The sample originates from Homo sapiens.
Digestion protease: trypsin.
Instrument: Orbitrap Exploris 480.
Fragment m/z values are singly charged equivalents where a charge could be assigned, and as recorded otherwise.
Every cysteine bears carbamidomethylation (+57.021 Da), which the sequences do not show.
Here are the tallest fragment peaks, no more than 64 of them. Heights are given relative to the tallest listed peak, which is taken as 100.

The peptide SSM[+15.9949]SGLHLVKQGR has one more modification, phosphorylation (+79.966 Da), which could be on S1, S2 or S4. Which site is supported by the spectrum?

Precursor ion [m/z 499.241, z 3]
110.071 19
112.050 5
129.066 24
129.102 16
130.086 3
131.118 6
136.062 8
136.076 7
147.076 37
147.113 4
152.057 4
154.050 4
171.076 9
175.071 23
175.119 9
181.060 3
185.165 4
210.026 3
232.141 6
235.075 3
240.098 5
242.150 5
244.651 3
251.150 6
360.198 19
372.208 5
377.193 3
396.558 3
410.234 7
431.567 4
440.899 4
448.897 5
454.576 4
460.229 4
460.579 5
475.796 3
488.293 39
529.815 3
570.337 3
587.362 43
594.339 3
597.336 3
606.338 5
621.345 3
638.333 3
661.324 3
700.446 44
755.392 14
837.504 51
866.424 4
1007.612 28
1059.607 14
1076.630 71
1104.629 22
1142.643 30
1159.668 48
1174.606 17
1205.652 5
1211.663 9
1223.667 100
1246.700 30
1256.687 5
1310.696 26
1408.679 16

The modification is on S4: SSM[+15.9949]S[+79.9663]GLHLVKQGR. The fragment evidence, b2 at 175.071, y11^2 at 661.324 and y10 at 1174.606, agrees with S4 but not with S2. It is S4, and not S1, that fits b2 at 175.071, y10 at 1174.606 and y12 at 1408.679.

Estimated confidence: probable, 95%
Peak labels:
| m/z | ion |
|---|---|
| 110.071 | H immonium |
| 147.076 | a2 |
| 175.071 | b2 |
| 175.119 | y1 |
| 232.141 | y2 |
| 235.075 | int(SM[+15.9949]) |
| 244.651 | y4^2 |
| 251.150 | int(LH) |
| 360.198 | y3 |
| 475.796 | y8^2 |
| 488.293 | y4 |
| 570.337 | y5-17 |
| 587.362 | y5 |
| 661.324 | y11^2 |
| 700.446 | y6 |
| 837.504 | y7 |
| 1007.612 | y9 |
| 1076.630 | y10-98 |
| 1174.606 | y10 |
| 1223.667 | y11-98 |
| 1310.696 | y12-98 |
| 1408.679 | y12 |